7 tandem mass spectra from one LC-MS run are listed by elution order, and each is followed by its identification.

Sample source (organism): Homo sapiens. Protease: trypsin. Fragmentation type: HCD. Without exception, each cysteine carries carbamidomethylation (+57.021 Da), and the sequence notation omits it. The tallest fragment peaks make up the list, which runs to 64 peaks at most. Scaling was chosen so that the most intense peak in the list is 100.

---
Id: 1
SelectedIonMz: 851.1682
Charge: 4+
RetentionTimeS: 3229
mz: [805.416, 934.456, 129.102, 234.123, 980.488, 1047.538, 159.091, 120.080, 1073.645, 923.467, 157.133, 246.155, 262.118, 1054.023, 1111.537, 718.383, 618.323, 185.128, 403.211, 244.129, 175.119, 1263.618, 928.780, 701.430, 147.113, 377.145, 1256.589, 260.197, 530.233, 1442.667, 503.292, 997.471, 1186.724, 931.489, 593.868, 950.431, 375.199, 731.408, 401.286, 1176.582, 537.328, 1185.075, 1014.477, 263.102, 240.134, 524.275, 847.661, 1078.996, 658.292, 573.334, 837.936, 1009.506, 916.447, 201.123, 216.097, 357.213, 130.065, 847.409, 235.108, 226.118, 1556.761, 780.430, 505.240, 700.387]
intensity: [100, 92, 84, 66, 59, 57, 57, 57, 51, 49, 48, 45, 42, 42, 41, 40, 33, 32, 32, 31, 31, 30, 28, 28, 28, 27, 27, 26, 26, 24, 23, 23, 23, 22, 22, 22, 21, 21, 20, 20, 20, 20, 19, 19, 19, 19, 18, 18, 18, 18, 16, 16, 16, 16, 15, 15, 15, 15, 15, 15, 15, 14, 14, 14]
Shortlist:
* NFDKILAEWKQ(+0.98)KYEESQSELESSQKEAR 85%
* NFDKILAEWKQKYEESQSELESSQKEAR picked at isotope +1 10%
Mods: deamidation on Q11
Fragment annotation (best match): y7+ = 805.416, y8+ = 934.456, a2+ = 234.123, y9+ = 1047.538, immonium W = 159.091, immonium F = 120.080, internal LA-CO = 157.133, y2+ = 246.155, b2+ = 262.118, y6+ = 718.383, b5+ = 618.323, internal LA = 185.128, y7++ = 403.211, internal DK = 244.129, y1+ = 175.119, y11+ = 1263.618, y23+++ = 928.780, b3+ = 377.145, y4+ = 503.292, b16-NH3++ = 997.471, b8+ = 931.489, y16++ = 950.431, y3+ = 375.199, b6+ = 731.408, y10+ = 1176.582, y17++ = 1014.477, internal FD = 263.102, y6+++ = 240.134, y9++ = 524.275, y18++ = 1078.996, y8-H2O+ = 916.447, internal SQ = 216.097, internal DKI = 357.213, internal FD-CO = 235.108, b4+ = 505.240

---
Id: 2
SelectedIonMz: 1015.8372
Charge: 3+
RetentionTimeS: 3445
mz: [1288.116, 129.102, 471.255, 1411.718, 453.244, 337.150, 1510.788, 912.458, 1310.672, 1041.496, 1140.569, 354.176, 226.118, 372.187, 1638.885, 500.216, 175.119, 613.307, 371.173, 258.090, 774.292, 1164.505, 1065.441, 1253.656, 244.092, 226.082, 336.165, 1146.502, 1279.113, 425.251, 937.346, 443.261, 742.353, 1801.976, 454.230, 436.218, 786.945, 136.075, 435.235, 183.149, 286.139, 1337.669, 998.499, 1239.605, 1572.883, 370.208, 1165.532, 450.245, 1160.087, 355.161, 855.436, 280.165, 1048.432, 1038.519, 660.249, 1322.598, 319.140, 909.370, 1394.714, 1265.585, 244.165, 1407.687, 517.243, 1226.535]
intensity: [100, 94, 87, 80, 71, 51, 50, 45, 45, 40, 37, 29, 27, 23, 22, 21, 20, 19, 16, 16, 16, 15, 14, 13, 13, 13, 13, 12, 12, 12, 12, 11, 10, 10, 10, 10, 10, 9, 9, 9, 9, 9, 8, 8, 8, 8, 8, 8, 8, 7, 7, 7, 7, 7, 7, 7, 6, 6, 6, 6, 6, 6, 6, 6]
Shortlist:
* ENKVPCLECNYKVTGLVEGLEYQFR 99%
Mods: only the fixed ones
Fragment annotation: y21++ = 1288.116, b4+ = 471.255, y12+ = 1411.718, b4-H2O+ = 453.244, y13+ = 1510.788, y7+ = 912.458, y11+ = 1310.672, y8+ = 1041.496, y9+ = 1140.569, b3-H2O+ = 354.176, b3+ = 372.187, y14+ = 1638.885, internal PCLE = 500.216, y1+ = 175.119, y4+ = 613.307, internal PCL = 371.173, internal PC = 258.090, internal PCLECN = 774.292, y10+ = 1253.656, b2+ = 244.092, b2-H2O+ = 226.082, y21-H2O++ = 1279.113, a4+ = 443.261, y5+ = 742.353, b4-NH3+ = 454.230, immonium Y = 136.075, internal VEG = 286.139, y20++ = 1239.605, y3+ = 450.245, b3-NH3+ = 355.161, y6+ = 855.436, y17++ = 1038.519, internal PCLEC = 660.249, b10-H2O+ = 1226.535

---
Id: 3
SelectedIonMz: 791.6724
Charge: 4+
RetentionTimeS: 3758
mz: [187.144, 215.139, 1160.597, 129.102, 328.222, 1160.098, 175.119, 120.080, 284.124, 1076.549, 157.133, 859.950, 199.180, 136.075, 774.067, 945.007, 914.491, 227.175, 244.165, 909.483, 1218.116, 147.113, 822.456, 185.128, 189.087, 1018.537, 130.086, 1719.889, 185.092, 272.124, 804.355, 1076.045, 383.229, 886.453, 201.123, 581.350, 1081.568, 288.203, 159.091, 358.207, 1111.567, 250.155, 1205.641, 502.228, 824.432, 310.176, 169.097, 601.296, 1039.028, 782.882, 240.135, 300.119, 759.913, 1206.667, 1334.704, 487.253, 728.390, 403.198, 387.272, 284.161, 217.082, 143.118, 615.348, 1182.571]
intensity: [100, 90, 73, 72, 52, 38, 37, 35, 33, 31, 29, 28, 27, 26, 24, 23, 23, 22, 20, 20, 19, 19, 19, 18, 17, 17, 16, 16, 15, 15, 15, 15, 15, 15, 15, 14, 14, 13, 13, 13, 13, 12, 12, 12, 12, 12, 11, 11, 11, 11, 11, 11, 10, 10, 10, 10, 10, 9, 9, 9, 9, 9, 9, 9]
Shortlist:
* TILLSTTDPADFAVAEALEKYGLEKENPK 99%
Mods: none
Fragment annotation: a2+ = 187.144, b2+ = 215.139, y21++ 13C = 1160.597, y1-H2O+ = 129.102, b3+ = 328.222, y21++ = 1160.098, immonium F = 120.080, internal DPA = 284.124, y19++ 13C = 1076.549, internal AL-CO = 157.133, y15++ = 859.950, internal IL-CO = 199.180, immonium Y = 136.075, y17++ = 945.007, y8+ = 914.491, internal IL = 227.175, y2+ = 244.165, y16++ = 909.483, y1+ = 147.113, internal AL = 185.128, internal ST = 189.087, y18++ = 1018.537, y1-NH3+ = 130.086, internal AEA = 272.124, y19++ = 1076.045, internal LS = 201.123, y3+ = 358.207, y20++ = 1111.567, y10+ = 1205.641, internal PADFA = 502.228, y14++ = 824.432, internal PA = 169.097, internal PADFAV = 601.296, y13++ = 759.913, y11+ = 1334.704, y4+ = 487.253, internal TD = 217.082, y5+ = 615.348

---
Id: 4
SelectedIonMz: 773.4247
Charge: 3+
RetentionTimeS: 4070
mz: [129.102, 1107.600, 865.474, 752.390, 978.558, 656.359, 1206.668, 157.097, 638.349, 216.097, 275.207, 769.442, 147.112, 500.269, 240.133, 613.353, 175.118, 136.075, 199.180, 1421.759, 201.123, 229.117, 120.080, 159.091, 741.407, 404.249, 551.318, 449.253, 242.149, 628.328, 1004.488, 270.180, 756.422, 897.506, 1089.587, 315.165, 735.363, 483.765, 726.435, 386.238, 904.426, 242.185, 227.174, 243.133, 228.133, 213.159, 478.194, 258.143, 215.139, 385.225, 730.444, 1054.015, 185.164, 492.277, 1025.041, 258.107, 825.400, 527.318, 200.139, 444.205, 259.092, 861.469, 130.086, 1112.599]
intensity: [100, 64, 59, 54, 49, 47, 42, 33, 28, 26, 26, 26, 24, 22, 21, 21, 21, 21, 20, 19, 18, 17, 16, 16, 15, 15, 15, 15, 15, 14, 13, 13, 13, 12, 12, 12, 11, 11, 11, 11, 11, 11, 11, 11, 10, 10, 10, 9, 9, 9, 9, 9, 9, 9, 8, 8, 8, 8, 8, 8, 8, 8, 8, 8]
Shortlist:
* (+43.01)-LIKEELQSQVELLNSFEKK 99%
Mods: carbamylation on the N-terminus
Fragment annotation: a1+ = 129.102, y9+ = 1107.600, y7+ = 865.474, y6+ = 752.390, y8+ = 978.558, b5+ = 656.359, y10+ = 1206.668, b1+ = 157.097, y5+ = 638.349, internal QS = 216.097, y2+ = 275.207, b6+ = 769.442, y1+ = 147.112, internal IKEE = 500.269, internal KE-H2O = 240.133, internal LL-CO = 199.180, y12+ = 1421.759, internal VE-CO = 201.123, internal VE = 229.117, immonium F = 120.080, y3+ = 404.249, y4+ = 551.318, b7++ = 449.253, internal LQ = 242.149, b2+ = 270.180, b7+ = 897.506, y9-H2O+ = 1089.587, internal SQV = 315.165, y6-NH3+ = 735.363, b8-H2O++ = 483.765, y3-H2O+ = 386.238, a2+ = 242.185, internal LL = 227.174, internal EL = 243.133, internal QV = 228.133, internal NSFE = 478.194, internal KE = 258.143, internal EL-CO = 215.139, b6++ = 385.225, y17++ = 1025.041, b4+ = 527.318, internal QV-CO = 200.139, internal SQVE = 444.205, internal EE = 259.092, y1-NH3+ = 130.086, b9+ = 1112.599

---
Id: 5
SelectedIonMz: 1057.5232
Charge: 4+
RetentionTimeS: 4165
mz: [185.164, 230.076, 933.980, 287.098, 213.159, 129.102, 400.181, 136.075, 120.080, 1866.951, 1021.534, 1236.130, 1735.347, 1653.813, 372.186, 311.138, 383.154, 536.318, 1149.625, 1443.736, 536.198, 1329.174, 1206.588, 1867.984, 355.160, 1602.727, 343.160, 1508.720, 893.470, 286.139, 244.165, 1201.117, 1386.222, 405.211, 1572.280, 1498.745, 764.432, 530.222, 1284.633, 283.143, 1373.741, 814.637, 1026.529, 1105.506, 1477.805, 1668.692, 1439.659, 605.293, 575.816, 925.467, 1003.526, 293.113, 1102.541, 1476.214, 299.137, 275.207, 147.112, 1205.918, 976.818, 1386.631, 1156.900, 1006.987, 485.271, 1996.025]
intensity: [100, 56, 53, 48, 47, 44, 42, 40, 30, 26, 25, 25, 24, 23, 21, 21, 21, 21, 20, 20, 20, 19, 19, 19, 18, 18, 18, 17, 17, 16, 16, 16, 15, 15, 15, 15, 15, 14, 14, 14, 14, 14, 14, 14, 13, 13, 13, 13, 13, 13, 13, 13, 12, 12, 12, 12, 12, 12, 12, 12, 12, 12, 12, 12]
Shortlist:
* VINDGLFYYEQDLWAEKFEPEYSQIKQEVENFKK 90%
Mods: none
Fragment annotation: a2+ = 185.164, internal ND = 230.076, y15++ = 933.980, internal NDG = 287.098, b2+ = 213.159, y1-H2O+ = 129.102, internal INDG = 400.181, immonium Y = 136.075, immonium F = 120.080, y15+ = 1866.951, y8+ = 1021.534, y20++ = 1236.130, internal FY = 311.138, y4+ = 536.318, y9+ = 1149.625, internal YEQD = 536.198, y21++ = 1329.174, internal IND = 343.160, y7+ = 893.470, internal DGL = 286.139, internal EKF = 405.211, y24-NH3++ = 1498.745, y6+ = 764.432, internal FY-CO = 283.143, y11-NH3+ = 1373.741, y12+ = 1477.805, b12-H2O+ = 1439.659, y15-NH3++ = 925.467, y8-H2O+ = 1003.526, internal YE = 293.113, y26+++ = 1102.541, y2+ = 275.207, y1+ = 147.112, y28+++ = 1205.918, y27+++ = 1156.900, internal KQEV = 485.271, y16+ = 1996.025

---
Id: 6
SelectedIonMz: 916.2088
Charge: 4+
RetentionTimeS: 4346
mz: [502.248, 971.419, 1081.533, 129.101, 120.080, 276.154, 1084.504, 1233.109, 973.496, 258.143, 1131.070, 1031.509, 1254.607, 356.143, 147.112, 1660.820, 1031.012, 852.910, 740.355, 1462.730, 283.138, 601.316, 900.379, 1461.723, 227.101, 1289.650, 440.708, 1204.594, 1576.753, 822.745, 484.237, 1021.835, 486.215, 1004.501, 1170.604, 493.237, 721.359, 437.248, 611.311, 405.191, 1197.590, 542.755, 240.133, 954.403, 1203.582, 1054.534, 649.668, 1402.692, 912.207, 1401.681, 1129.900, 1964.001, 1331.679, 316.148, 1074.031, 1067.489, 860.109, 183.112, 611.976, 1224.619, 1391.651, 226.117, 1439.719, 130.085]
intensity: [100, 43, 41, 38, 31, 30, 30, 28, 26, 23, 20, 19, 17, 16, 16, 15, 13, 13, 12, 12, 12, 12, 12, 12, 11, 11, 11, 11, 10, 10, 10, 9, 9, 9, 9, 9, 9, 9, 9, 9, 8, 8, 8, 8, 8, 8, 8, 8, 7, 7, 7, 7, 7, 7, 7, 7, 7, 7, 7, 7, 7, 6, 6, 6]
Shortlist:
* (-17.03)-QVGNKTECALLGFVTDLKQDYQAVRNEVPEEK 99%
Mods: cyclisation to pyroglutamate on the N-terminus
Fragment annotation: y4+ = 502.248, b9+ = 971.419, y18++ = 1081.533, y1-H2O+ = 129.101, immonium F = 120.080, y2+ = 276.154, b10+ = 1084.504, y21++ = 1233.109, y16++ = 973.496, y2-H2O+ = 258.143, y19++ = 1131.070, y17++ 13C = 1031.509, b12+ = 1254.607, internal PEE = 356.143, y1+ = 147.112, y17++ = 1031.012, y14++ = 852.910, b7+ = 740.355, y12+ 13C = 1462.730, y5+ = 601.316, b8+ = 900.379, y12+ = 1461.723, internal PE = 227.101, y22++ = 1289.650, y20++ = 1204.594, y13+ = 1576.753, y4-H2O+ = 484.237, b9++ = 486.215, y10+ = 1170.604, b5-NH3+ = 493.237, y18+++ = 721.359, b6+ = 611.311, y3+ = 405.191, b11+ = 1197.590, b10++ = 542.755, a3+ = 240.133, b13+ 13C = 1402.692, b13+ = 1401.681, internal VTD = 316.148, y22+++ = 860.109, a2+ = 183.112, y1-NH3+ = 130.085

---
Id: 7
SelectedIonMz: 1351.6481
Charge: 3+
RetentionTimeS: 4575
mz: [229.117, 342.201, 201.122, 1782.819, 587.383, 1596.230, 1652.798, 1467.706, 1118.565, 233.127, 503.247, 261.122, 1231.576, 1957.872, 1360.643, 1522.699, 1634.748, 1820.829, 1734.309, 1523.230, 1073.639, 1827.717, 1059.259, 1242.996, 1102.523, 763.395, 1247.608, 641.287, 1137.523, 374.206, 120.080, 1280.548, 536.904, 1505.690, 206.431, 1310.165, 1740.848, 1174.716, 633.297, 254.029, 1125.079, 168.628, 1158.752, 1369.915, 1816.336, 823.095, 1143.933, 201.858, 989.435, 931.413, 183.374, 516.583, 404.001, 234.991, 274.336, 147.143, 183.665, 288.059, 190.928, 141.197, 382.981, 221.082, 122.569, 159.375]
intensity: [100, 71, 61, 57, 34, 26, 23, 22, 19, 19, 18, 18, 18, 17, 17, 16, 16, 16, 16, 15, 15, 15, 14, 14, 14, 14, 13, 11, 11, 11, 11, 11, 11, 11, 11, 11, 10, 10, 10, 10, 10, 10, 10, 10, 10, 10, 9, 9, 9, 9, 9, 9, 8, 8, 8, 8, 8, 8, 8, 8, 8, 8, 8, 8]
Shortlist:
* DILFPYIEENVKEYLQTHWEEEECQQDVSLLR 90%
Mods: only the fixed ones
Fragment annotation: b2+ = 229.117, b3+ = 342.201, a2+ = 201.122, y28++ = 1782.819, y5+ = 587.383, y25++ = 1596.230, y26++ = 1652.798, y9+ = 1118.565, internal PY-CO = 233.127, internal PYIE = 503.247, internal PY = 261.122, y15+ = 1957.872, y21++ = 1360.643, y24-H2O++ = 1522.699, y13+ = 1634.748, y14+ = 1820.829, y27++ = 1734.309, y10+ = 1247.608, internal PYI = 374.206, immonium F = 120.080, y12+ = 1505.690